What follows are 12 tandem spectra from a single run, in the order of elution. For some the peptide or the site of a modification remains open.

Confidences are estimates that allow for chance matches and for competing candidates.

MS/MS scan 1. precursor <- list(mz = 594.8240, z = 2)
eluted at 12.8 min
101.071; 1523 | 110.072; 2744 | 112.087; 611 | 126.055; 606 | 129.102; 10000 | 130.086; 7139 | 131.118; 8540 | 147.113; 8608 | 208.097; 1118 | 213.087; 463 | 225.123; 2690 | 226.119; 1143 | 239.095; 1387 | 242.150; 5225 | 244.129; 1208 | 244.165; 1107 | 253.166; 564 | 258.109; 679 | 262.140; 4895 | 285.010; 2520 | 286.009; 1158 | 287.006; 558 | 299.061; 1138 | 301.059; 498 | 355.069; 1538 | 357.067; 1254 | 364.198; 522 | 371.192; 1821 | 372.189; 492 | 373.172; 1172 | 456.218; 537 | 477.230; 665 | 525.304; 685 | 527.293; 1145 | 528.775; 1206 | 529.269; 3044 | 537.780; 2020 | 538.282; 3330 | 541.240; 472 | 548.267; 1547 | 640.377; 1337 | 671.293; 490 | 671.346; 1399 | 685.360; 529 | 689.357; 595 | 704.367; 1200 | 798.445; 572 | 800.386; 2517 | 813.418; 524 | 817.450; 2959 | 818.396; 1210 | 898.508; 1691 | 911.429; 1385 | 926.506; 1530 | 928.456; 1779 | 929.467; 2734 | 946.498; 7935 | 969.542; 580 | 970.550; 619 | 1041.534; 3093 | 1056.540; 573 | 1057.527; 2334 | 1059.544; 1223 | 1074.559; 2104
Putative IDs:
- IQELRASQDK picked at isotope +1 | 99%
Share of listed intensity explained: 68%
Organism: Mus musculus
Order taken from the database: none
Fragment matches: 129.10 y1-18, 147.11 y1, 946.50 y8, 130.09 y1-17, 242.15 b2, 262.14 y2, 538.28 y9^2 isotope, 1041.53 b9, 529.27 y9-17^2, 817.45 y7, 929.47 y8-17, 225.12 b2-17, 1057.53 y9-17, 1074.56 y9, 537.78 y9^2, 371.19 b3, 898.51 a8, 548.27 y5, 926.51 b8, 101.07 Q immonium, 640.38 b5, 244.13 y2-18, 528.78 y9-18^2, 704.37 y6, 373.17 y3-17, 527.29 internal QELR, 258.11 internal QE, 477.23 y4, 112.09 R-17 immonium, 1056.54 y9-18, 798.45 b7, 372.19 y3-18

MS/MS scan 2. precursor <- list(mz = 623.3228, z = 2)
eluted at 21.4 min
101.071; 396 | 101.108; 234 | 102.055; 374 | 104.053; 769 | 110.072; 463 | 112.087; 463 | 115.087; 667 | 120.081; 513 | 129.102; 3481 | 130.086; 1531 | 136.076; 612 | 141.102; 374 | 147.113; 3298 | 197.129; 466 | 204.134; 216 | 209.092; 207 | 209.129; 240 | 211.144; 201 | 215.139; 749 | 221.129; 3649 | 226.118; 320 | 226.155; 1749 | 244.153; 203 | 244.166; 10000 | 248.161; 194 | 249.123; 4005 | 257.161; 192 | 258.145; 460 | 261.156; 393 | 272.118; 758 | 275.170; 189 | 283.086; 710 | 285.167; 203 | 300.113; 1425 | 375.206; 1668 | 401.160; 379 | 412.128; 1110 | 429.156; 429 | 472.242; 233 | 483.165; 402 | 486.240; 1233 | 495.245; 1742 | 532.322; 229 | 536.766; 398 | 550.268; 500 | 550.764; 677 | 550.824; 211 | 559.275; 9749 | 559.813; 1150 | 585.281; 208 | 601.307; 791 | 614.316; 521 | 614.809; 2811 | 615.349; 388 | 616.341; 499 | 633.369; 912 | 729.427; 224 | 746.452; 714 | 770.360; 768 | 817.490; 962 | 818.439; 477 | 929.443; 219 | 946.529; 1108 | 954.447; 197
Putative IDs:
- C[Pyro-carbamidomethyl]REALTTRQK | 75%
Fragment matches: 129.10 y1-18, 147.11 y1, 614.81 p-17^2, 130.09 y1-17, 300.11 b2, 486.24 b8^2, 412.13 b3-17, 946.53 y8, 817.49 y7, 633.37 y5, 272.12 a2, 746.45 y6, 283.09 b2-17, 614.32 p-18^2, 550.27 b9^2, 616.34 y5-17, 112.09 R-17 immonium, 258.15 y2-17, 429.16 b3, 483.17 b4-17, 101.07 Q immonium, 401.16 a3, 102.06 E immonium, 101.11 K immonium, 532.32 y4, 729.43 y6-17, 954.45 b8-17, 257.16 y2-18, 275.17 y2

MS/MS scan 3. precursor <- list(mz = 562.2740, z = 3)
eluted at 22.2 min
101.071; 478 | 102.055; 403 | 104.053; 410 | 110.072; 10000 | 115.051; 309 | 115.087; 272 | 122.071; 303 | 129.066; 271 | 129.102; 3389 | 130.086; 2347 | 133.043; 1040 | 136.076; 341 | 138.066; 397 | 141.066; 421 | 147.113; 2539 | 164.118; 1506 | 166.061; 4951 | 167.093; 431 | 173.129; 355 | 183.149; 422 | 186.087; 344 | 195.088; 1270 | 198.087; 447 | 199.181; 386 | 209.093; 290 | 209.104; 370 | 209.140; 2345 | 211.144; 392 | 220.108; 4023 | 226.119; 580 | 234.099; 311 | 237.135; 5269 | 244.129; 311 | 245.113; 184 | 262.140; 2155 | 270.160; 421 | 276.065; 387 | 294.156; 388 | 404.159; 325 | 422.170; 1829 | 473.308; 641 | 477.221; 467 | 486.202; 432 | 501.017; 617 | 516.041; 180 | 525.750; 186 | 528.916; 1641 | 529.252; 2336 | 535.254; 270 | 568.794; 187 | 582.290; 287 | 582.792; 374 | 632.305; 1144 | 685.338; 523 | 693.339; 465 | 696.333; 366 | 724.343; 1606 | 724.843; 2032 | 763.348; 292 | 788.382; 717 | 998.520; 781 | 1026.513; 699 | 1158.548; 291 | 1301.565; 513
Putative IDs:
- VHGGAGSAQRMPLC[Carbamidomethyl]DK picked at isotope +1 | 99%
Share of listed intensity explained: 67%
Organism: Mus musculus
Order taken from the database: G4-R10
Fragment matches: 110.07 H immonium, 237.14 b2, 129.10 y1-18, 147.11 y1, 130.09 y1-17, 209.14 a2, 529.25 y15^3 isotope, 262.14 y2, 724.84 y14^2 isotope, 422.17 y3, 528.92 y15^3, 724.34 y14^2, 195.09 internal HG, 632.31 y5, 133.04 C(cam) immonium, 101.07 Q immonium, 486.20 internal PLC[Carbamidomethyl]D, 167.09 internal HG-28, 183.15 internal PL-28, 104.05 M immonium, 211.14 internal PL, 294.16 b3, 276.07 internal C[Carbamidomethyl]D, 186.09 internal GGA, 404.16 y3-18, 244.13 y2-18, 115.05 internal GG, 763.35 y6, 129.07 internal GA, 535.25 y4, 245.11 y2-17

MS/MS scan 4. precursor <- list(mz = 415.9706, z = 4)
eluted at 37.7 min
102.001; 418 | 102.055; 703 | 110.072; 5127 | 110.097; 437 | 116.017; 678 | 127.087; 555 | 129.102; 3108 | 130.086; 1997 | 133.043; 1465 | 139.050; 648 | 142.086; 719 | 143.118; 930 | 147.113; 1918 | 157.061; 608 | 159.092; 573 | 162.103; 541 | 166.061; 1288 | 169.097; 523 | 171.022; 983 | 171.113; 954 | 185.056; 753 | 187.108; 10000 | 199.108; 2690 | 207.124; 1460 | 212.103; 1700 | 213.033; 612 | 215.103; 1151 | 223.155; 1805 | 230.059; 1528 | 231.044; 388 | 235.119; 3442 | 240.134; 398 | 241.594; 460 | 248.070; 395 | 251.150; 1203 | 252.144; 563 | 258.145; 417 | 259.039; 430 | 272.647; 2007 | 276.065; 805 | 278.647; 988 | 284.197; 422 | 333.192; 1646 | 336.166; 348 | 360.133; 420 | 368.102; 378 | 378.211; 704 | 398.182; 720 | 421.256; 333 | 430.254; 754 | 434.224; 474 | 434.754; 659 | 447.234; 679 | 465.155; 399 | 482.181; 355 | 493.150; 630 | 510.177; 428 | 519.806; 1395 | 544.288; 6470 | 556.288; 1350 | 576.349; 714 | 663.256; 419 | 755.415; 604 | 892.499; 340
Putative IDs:
- C[Carbamidomethyl]DPHIGLLHR[Dimethyl]GTEK | 85%
Share of listed intensity explained: 29%
Organism: Mus musculus
Order taken from the database: C1-D2, G6-L7, H9-R10, G11-E13
Fragment matches: 110.07 H immonium, 129.10 y1-18, 130.09 y1-17, 147.11 y1, 133.04 a1, 519.81 y9^2, 276.07 b2, 430.25 y11^3, 576.35 y10^2, 378.21 y6^2, 102.06 E immonium, 434.75 y7^2, 755.42 y6, 434.22 y4, 510.18 b4, 284.20 internal IGL, 258.15 y2-18, 248.07 a2, 482.18 a4, 421.26 internal HIGL

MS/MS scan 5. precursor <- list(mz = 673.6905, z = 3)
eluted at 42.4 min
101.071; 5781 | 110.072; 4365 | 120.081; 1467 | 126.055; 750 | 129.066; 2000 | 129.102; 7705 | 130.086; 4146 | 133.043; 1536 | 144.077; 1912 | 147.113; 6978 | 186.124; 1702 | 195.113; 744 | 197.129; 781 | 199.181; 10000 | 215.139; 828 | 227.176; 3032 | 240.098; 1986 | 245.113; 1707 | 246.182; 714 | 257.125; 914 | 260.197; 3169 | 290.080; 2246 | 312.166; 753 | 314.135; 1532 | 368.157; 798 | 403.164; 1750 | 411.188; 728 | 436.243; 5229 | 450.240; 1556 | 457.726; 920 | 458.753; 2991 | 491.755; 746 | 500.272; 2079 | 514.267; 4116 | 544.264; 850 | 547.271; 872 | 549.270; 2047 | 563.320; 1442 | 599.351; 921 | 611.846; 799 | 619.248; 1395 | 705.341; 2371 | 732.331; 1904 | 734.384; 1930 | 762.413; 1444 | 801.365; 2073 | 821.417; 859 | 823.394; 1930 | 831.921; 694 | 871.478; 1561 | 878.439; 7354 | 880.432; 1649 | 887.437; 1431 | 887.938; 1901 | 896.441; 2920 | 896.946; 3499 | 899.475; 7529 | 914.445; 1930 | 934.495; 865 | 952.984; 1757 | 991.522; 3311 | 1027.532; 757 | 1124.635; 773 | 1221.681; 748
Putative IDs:
- LLESRYHQIGSGKC[Carbamidomethyl]EIK picked at isotope +1 | 99%
Share of listed intensity explained: 67%
Organism: Mus musculus
Order taken from the database: S4-R5, G12-K13, C14-E15
Fragment matches: 199.18 a2, 129.10 y1-18, 899.48 b7, 878.44 y8, 147.11 y1, 101.07 Q immonium, 110.07 H immonium, 130.09 y1-17, 514.27 b8^2, 896.95 y15^2 isotope, 991.52 y9, 260.20 y2, 227.18 b2, 896.44 y15^2, 290.08 internal C[Carbamidomethyl]E, 549.27 y4, 734.38 y6, 887.94 y15-17^2, 952.98 y16^2, 403.16 internal C[Carbamidomethyl]EI, 186.12 internal GK, 871.48 a7, 450.24 b7^2, 133.04 C(cam) immonium, 762.41 b6, 887.44 y15-18^2, 599.35 b5, 821.42 y7, 544.26 internal SRYH, 1027.53 b8, 831.92 y14^2

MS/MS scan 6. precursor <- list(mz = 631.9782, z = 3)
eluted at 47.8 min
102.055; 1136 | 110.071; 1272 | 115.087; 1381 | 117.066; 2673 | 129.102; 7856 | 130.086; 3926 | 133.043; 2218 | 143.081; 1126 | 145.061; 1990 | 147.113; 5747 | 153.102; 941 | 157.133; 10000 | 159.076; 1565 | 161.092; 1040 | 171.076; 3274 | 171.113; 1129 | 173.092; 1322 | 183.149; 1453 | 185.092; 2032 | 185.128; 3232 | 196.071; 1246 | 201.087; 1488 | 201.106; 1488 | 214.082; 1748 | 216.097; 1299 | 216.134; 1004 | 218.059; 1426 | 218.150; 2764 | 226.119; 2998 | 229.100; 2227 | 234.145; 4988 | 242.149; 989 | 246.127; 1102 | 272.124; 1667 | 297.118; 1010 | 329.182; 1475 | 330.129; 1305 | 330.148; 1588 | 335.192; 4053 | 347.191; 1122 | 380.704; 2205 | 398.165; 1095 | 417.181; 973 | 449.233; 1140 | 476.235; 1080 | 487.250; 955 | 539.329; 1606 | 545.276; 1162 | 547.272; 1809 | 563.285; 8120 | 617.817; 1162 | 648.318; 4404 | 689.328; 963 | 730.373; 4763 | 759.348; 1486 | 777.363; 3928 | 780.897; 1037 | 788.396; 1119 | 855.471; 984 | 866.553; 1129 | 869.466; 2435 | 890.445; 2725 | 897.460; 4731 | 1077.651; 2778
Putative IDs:
- GSSTTPQTSRMPVPMTSK picked at isotope +1 | 99%
Share of listed intensity explained: 38%
Order taken from the database: G1-S2, S3-T4, P6-Q7, T8-R10, M11-V13, P14-M15
Fragment matches: 563.29 y5, 129.10 y1-18, 147.11 y1, 234.15 y2, 730.37 y13^2, 335.19 y3, 130.09 y1-17, 890.45 y8, 117.07 a2, 145.06 b2, 214.08 b3-18, 330.15 internal PMT, 545.28 y5-18, 617.82 y11^2, 780.90 y14^2, 216.13 y2-18, 417.18 internal PMTS

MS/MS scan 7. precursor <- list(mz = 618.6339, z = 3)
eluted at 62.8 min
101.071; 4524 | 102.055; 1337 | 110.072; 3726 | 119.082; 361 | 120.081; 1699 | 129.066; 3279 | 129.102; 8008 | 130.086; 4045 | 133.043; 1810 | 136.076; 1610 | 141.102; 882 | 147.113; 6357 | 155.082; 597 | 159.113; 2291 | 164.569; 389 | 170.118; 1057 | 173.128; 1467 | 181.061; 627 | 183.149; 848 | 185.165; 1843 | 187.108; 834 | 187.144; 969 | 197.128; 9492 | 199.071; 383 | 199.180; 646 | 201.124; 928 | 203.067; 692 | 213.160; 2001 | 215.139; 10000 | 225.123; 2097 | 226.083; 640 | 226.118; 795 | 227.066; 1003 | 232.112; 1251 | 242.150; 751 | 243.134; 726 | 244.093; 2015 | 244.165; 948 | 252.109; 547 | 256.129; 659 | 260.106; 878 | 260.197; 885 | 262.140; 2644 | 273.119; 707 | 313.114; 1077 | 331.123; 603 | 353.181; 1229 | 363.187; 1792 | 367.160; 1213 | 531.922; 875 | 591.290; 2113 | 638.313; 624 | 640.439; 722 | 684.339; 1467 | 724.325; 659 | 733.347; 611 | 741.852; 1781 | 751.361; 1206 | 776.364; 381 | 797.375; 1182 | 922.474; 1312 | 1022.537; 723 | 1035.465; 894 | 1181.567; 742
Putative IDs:
- EIQDSVC[Carbamidomethyl]VQRFQTDK picked at isotope +1 | 99%
Share of listed intensity explained: 52%
Organism: Mus musculus
Order taken from the database: E1-I2, S5-V6, C7-V8, Q9-R10, F11-Q12
Fragment matches: 215.14 a2, 129.10 y1-18, 147.11 y1, 101.07 Q immonium, 130.09 y1-17, 262.14 y2, 591.29 y9^2, 225.12 b2-18, 133.04 C(cam) immonium, 363.19 y3, 741.85 y12^2, 120.08 F immonium, 684.34 y11^2, 102.06 a1, 922.47 y7, 353.18 b3-18, 797.38 y13-17^2, 313.11 internal QDS-18, 1181.57 y9, 243.13 b2, 638.31 y5, 733.35 y12-17^2, 331.12 internal QDS

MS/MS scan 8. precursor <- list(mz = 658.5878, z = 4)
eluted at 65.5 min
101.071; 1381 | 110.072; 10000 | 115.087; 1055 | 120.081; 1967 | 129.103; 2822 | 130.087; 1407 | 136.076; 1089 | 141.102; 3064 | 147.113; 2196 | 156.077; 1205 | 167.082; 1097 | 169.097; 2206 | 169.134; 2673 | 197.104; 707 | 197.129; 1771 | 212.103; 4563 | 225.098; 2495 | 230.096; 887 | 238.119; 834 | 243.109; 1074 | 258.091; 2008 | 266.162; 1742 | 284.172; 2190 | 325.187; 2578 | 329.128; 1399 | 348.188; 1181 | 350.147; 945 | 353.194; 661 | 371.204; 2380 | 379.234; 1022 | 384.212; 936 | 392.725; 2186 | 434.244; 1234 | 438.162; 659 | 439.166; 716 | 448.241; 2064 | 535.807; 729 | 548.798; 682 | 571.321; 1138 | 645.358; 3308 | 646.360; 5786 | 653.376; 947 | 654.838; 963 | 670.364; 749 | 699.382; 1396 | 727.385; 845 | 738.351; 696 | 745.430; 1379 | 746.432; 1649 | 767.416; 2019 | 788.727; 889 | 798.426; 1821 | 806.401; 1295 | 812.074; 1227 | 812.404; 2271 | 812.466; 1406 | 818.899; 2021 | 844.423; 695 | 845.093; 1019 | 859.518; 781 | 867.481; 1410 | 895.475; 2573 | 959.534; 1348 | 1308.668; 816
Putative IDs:
- VPAGTRAVNQPC[Carbamidomethyl]APDHFIQTVSHK picked at isotope +1 | 90%
- VPAGTRAVN[Deamidated]QPC[Carbamidomethyl]APDHFIQTVSHK | 5%
Share of listed intensity explained: 46%
Organism: Mus musculus
Order taken from the database: A3-G4, T5-A7, V8-Q10, P11-A13, P14-D15, T20-V21
Fragment matches for the leading candidate: 110.07 H immonium, 129.10 y1-18, 169.13 a2, 325.19 b4, 371.20 y3, 812.40 y22^3 isotope, 147.11 y1, 284.17 y2, 818.90 y14^2, 120.08 F immonium, 197.13 b2, 266.16 y2-18, 130.09 y1-17, 812.47 y7, 329.13 internal PC[Carbamidomethyl]A, 699.38 y6, 101.07 Q immonium, 959.53 y8, 812.07 y22^3, 571.32 y5, 654.84 y11^2, 653.38 b7, 350.15 internal PDH, 1308.67 y11, 844.42 y23^3, 548.80 y9^2, 353.19 y3-18

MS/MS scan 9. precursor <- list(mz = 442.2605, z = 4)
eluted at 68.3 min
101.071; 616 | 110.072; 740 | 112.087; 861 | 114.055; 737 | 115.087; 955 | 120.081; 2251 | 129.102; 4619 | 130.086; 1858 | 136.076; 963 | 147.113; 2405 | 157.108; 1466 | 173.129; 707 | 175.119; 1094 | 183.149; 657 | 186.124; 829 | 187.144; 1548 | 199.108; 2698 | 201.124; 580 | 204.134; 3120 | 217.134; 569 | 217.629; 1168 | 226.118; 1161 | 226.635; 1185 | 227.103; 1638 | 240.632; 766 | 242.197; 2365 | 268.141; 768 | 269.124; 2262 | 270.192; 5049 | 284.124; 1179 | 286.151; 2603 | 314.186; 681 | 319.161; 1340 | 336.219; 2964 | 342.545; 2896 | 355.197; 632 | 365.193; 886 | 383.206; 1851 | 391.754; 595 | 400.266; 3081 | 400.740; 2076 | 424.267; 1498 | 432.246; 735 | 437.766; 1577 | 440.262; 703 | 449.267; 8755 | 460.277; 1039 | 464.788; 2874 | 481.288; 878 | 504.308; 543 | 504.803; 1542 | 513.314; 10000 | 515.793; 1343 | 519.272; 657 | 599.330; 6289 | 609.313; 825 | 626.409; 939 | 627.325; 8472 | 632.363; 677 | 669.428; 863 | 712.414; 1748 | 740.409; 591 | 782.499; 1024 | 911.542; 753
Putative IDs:
- ERPPFIPEGVIARRK picked at isotope +1 | 99%
Share of listed intensity explained: 57%
Organism: Mus musculus
Order taken from the database: E1-R2, G9-R14
Fragment matches: 513.31 y9^2, 627.33 b5, 599.33 a5, 129.10 y1-18, 400.27 y7^2, 342.55 y9^3, 464.79 y8^2, 199.11 internal PE-28, 286.15 b2, 147.11 y1, 269.12 b2-17, 120.08 F immonium, 130.09 y1-17, 383.21 b3, 712.41 a6, 227.10 internal PE, 504.80 y9-17^2, 284.12 internal PEG, 782.50 y7-17, 626.41 y5-17, 365.19 b3-18, 112.09 R-17 immonium, 609.31 b5-18, 268.14 b2-18, 240.63 b4^2, 911.54 y8-17, 391.75 y7-17^2, 740.41 b6, 504.31 y9-18^2

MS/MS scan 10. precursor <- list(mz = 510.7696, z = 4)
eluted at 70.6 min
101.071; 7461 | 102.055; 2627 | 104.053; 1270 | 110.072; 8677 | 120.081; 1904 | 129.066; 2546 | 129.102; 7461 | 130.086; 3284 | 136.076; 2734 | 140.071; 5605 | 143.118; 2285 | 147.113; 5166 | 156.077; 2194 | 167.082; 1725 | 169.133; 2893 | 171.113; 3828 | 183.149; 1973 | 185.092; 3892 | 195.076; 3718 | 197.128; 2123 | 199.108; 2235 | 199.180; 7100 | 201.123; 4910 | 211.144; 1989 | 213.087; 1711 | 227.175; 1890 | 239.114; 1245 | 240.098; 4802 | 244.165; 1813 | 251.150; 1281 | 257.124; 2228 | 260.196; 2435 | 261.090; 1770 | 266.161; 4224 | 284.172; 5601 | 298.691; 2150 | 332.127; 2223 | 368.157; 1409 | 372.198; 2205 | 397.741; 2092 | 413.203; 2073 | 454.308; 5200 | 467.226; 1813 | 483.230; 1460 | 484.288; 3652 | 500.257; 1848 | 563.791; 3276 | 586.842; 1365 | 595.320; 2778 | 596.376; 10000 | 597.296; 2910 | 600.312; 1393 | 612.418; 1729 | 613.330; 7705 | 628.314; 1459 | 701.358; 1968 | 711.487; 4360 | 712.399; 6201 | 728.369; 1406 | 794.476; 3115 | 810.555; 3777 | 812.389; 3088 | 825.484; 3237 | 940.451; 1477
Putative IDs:
- ETDIRSQQQQLVESLHK picked at isotope +1 | 90%
Share of listed intensity explained: 40%
Organism: Mus musculus
Order taken from the database: E1-Q10, S14-L15
Fragment matches: 110.07 H immonium, 613.33 y5, 101.07 Q immonium, 129.10 y1-18, 712.40 y6, 284.17 y2, 147.11 y1, 266.16 y2-18, 484.29 y4, 130.09 y1-17, 825.48 y7, 812.39 b7-18, 597.30 b5-18, 595.32 y5-18, 102.06 a1, 372.20 internal RSQ, 500.26 internal RSQQ, 467.23 internal ESLH, 213.09 b2-18, 940.45 b8-18

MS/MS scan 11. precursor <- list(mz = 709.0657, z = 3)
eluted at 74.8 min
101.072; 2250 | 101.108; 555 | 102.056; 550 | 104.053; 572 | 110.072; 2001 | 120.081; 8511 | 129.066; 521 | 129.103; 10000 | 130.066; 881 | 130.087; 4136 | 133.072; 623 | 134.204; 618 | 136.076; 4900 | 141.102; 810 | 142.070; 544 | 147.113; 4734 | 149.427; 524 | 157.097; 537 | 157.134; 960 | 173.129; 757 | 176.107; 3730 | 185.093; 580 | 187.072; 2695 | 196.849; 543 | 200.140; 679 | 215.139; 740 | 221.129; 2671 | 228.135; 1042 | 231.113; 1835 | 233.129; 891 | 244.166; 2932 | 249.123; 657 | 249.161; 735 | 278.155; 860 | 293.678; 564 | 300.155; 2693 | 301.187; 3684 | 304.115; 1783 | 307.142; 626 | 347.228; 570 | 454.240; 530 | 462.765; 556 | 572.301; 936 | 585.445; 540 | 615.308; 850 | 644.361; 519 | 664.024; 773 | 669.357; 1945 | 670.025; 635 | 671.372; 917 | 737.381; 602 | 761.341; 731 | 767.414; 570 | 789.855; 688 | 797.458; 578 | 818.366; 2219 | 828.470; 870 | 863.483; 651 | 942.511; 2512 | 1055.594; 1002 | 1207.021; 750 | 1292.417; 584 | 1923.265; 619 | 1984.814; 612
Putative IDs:
- EGIVKQDSLVINLNRSNPK picked at isotope +1 | 90%
Share of listed intensity explained: 37%
Order taken from the database: E1-G2, K5-V10, L13-N17
Fragment matches: 129.10 y1-18, 147.11 y1, 130.09 y1-17, 244.17 y2, 187.07 b2, 300.16 b3, 942.51 y8, 101.07 Q immonium, 1055.59 y9, 828.47 y7, 863.48 y15^2, 101.11 K immonium, 102.06 a1

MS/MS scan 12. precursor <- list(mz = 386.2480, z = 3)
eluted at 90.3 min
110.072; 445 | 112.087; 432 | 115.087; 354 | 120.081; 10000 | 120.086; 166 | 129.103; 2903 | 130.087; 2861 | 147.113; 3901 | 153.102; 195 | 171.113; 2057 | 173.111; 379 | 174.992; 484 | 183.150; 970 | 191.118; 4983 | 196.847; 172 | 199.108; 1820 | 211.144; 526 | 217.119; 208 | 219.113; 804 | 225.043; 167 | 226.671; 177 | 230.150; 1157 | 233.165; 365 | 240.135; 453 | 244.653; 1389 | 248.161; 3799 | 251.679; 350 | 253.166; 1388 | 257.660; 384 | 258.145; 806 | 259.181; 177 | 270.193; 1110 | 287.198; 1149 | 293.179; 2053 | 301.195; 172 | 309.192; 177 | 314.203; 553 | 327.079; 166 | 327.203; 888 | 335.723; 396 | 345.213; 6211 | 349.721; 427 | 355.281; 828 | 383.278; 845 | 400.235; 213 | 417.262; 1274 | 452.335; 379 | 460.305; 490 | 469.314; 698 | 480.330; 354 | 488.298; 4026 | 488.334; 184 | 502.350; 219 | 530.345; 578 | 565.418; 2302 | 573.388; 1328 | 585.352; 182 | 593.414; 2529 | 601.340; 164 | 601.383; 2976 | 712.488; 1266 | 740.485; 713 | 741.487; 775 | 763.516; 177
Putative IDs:
- AFIRIPIPTK picked at isotope +1 | 99%
Share of listed intensity explained: 74%
Organism: Mus musculus
Order taken from the database: A1-F2, I3-R4
Fragment matches: 120.08 F immonium, 345.21 y3, 191.12 a2, 488.30 b4, 147.11 y1, 248.16 y2, 601.38 b5, 129.10 y1-18, 130.09 y1-17, 171.11 internal PT-28, 199.11 internal PT, 244.65 b4^2, 573.39 a5, 417.26 internal FIR, 230.15 y2-18, 270.19 internal IR, 183.15 internal IP-28, 327.20 y3-18, 383.28 internal IRI, 219.11 b2, 469.31 y8^2, 530.35 internal FIRI, 211.14 internal IP, 460.31 y8-18^2, 112.09 R-17 immonium, 349.72 b6^2, 173.11 y3^2, 480.33 internal IRIP, 301.20 b5^2

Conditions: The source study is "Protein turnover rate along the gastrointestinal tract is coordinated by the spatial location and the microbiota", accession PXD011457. Sampled organism(s): Mus musculus. The protease here was trypsin. MS2 fragmentation method: HCD.